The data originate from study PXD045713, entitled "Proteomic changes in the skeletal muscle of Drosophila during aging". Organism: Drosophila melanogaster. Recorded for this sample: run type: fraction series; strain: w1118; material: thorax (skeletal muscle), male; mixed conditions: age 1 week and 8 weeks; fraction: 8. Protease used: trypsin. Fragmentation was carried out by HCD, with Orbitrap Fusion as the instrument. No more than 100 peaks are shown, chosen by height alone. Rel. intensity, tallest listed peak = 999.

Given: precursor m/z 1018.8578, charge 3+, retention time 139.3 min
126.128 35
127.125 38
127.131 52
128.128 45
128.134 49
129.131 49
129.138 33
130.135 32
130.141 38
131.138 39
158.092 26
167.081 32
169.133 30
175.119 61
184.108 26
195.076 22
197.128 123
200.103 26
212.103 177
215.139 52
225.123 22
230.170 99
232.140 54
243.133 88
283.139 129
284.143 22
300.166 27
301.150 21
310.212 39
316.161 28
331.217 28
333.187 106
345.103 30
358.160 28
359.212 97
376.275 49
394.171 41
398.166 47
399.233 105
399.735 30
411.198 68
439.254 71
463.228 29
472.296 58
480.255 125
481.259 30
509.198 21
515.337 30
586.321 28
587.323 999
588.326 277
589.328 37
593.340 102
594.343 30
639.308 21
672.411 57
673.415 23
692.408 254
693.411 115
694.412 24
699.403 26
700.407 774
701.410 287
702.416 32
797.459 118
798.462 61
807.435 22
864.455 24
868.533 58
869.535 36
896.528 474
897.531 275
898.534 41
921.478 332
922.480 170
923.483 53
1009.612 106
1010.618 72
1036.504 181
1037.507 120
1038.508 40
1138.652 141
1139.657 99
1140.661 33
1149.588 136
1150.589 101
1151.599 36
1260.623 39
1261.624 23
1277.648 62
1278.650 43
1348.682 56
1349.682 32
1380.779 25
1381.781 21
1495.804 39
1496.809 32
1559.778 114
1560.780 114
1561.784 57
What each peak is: y1+ +R at 175.119, y2+ +G at 232.140, y3+ +T at 333.187, y4+ +F at 480.255, y5+ +L at 593.340, y6+ +V at 692.408, y7+ +D at 807.435, y8+ +G at 864.455, y9+ +G at 921.478, y10+ +D at 1036.504, y11+ +L at 1149.588, y12+ +Q at 1277.648, y13+ +A at 1348.682, y15+ +PN at 1559.778, b1+ +(+229.16)-E at 359.212, b2+ +L at 472.296, b3+ +D at 587.323, b4+ +I at 700.407, b5+ +P at 797.459, b6+ +V at 896.528, b7+ +I at 1009.612, b8+ +E at 1138.652, b10+ +IE at 1380.779, b11+ +D at 1495.804, y1-NH3+ at 158.092, y3-NH3+ at 316.161, y4-NH3+ at 463.228, y12-NH3+ at 1260.623, a1+ at 331.217, a4+ at 672.411, a6+ at 868.533, internal-PV-CO at 169.133, internal-PN-CO at 184.108, internal-PV at 197.128, internal-AQ at 200.103, internal-PN at 212.103, internal-IE-CO at 215.139, internal-IE-H2O at 225.123, internal-IE at 243.133, internal-PNA at 283.139, internal-IPV at 310.212, internal-DGGD at 345.103, internal-IED at 358.160, internal-DPNA at 398.166, internal-PNAQ at 411.198, internal-LDIP at 439.254, internal-PNAQLD at 639.308, cleaved tag at 230.170, reporter at 126.128, reporter at 127.125, reporter at 127.131, reporter at 128.128, reporter at 128.134, reporter at 129.131, reporter at 129.138, reporter at 130.135, reporter at 130.141, reporter at 131.138, internal-PNA M+1 at 284.143, y4+ M+1 at 481.259, b3+ M+1 at 588.326, b3+ M+2 at 589.328, y5+ M+1 at 594.343, a4+ M+1 at 673.415, y6+ M+1 at 693.411, y6+ M+2 at 694.412, b4+ M+1 at 701.410, b4+ M+2 at 702.416, b5+ M+1 at 798.462, a6+ M+1 at 869.535, b6+ M+1 at 897.531, b6+ M+2 at 898.534, y9+ M+1 at 922.480, y9+ M+2 at 923.483, b7+ M+1 at 1010.618, y10+ M+1 at 1037.507, y10+ M+2 at 1038.508, b8+ M+1 at 1139.657, b8+ M+2 at 1140.661, y11+ M+1 at 1150.589, y11+ M+2 at 1151.599, y12-NH3+ M+1 at 1261.624, y12+ M+1 at 1278.650, y13+ M+1 at 1349.682, b10+ M+1 at 1381.781, b11+ M+1 at 1496.809, y15+ M+1 at 1560.780, y15+ M+2 at 1561.784
Proposed peptides:
- (+229.16)-ELDIPVIEIEDPNAQLDGGDVLFTGR [90%]
Modifications: a TMT 6/10/11-plex tag on the N-terminus
Precursor mass error: -8.0 ppm
Intensity explained: 95%
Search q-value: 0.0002
Protein's organism: Drosophila melanogaster
Precursor neutral mass: 3053.552 Da